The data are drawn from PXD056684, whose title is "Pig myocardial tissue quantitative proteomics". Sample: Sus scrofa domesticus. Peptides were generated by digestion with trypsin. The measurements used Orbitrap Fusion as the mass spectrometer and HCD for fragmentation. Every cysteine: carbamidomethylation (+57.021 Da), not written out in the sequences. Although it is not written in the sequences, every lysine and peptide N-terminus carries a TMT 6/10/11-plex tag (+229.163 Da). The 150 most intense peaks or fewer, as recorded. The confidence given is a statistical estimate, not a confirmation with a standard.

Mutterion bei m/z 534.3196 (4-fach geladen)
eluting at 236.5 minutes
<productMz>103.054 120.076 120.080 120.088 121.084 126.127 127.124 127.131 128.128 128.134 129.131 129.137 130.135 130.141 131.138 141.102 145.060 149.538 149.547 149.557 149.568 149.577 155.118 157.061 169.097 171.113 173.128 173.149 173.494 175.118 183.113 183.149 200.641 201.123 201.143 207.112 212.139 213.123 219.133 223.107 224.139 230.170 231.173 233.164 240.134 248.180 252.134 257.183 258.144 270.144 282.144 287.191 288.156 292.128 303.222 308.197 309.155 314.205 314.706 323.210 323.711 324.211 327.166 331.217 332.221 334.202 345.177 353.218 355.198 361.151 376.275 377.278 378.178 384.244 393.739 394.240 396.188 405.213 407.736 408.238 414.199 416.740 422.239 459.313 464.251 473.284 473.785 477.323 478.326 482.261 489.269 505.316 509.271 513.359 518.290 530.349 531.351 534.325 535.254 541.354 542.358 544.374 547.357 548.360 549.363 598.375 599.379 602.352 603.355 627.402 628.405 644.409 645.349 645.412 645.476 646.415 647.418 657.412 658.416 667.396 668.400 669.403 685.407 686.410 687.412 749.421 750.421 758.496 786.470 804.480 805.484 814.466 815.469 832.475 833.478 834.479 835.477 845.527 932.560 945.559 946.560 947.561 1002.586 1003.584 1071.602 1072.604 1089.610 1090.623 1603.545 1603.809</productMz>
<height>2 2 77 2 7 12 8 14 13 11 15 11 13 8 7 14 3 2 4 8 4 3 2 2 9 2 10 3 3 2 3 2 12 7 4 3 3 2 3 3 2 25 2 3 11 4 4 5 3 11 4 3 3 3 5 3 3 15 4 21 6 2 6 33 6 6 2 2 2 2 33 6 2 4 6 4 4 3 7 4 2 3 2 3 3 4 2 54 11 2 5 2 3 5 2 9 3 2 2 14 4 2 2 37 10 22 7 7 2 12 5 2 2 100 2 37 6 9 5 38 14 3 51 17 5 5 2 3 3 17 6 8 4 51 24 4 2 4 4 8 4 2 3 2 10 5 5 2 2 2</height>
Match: TPIGSFLGSLSSLPATK 0.99
Modifications: only the fixed ones
Monoisotopic mass: 2133.2451 Da
Mass error: +2.0 ppm
Share of listed intensity explained: 83%
Bond coverage: 15 of 16
Protein match: Acetyl-CoA acetyltransferase, mitochondrial (ACAT1, A0A4X1UUQ1)
Residues: 49-65
Organism: Sus scrofa
Interpreted peaks: 120.080 is imm. F; 121.084 is imm. F isotope; 126.127 is tag reporter; 127.124 is tag reporter; 127.131 is tag reporter; 128.128 is tag reporter; 128.134 is tag reporter; 129.131 is tag reporter; 129.137 is tag reporter; 130.135 is tag reporter; 130.141 is tag reporter; 131.138 is tag reporter; 141.102 is int PA-CO; 145.060 is int GS; 169.097 is int PA; 171.113 is int IG; 173.128 is int SL-CO; 183.113 is int SL-H2O; 201.123 is int SL; 230.170 is tag ion; 231.173 is tag ion isotope; 240.134 is int IGS-H2O; 252.134 is int PAT-H2O; 258.144 is int IGS; 270.144 is int PAT; 288.156 is int SLS; 292.128 is int GSF; 303.222 is a1; 314.205 is y4-H2O^2+; 314.706 is y4-H2O^2+ isotope; 323.210 is y4^2+; 323.711 is y4^2+ isotope; 324.211 is y4^2+ 2nd isotope; 331.217 is b1; 332.221 is b1 isotope; 345.177 is int GSLS; 355.198 is int PIGS; 376.275 is y1; 377.278 is y1 isotope; 405.213 is int IGSF; 459.313 is y2-H2O; 477.323 is y2; 478.326 is y2 isotope; 513.359 is a3; 530.349 is y3-H2O; 531.351 is y3-H2O isotope; 541.354 is b3; 542.358 is b3 isotope; 548.360 is y3; 549.363 is y3 isotope; 598.375 is b4; 599.379 is b4 isotope; 627.402 is y4-H2O; 628.405 is y4-H2O isotope; 645.412 is y4; 646.415 is y4 isotope; 647.418 is y4 2nd isotope; 657.412 is a5; 658.416 is a5 isotope; 667.396 is b5-H2O; 668.400 is b5-H2O isotope; 669.403 is b5-H2O 2nd isotope; 685.407 is b5; 686.410 is b5 isotope; 687.412 is b5 2nd isotope; 758.496 is y5; 804.480 is a6; 805.484 is a6 isotope; 814.466 is b6-H2O; 815.469 is b6-H2O isotope; 832.475 is b6; 833.478 is b6 isotope; 834.479 is b6 2nd isotope; 835.477 is b6 3rd isotope; 845.527 is y6; 932.560 is y7; 945.559 is b7; 946.560 is b7 isotope; 947.561 is b7 2nd isotope; 1002.586 is b8; 1003.584 is b8 isotope; 1071.602 is b9-H2O; 1072.604 is b9-H2O isotope; 1089.610 is b9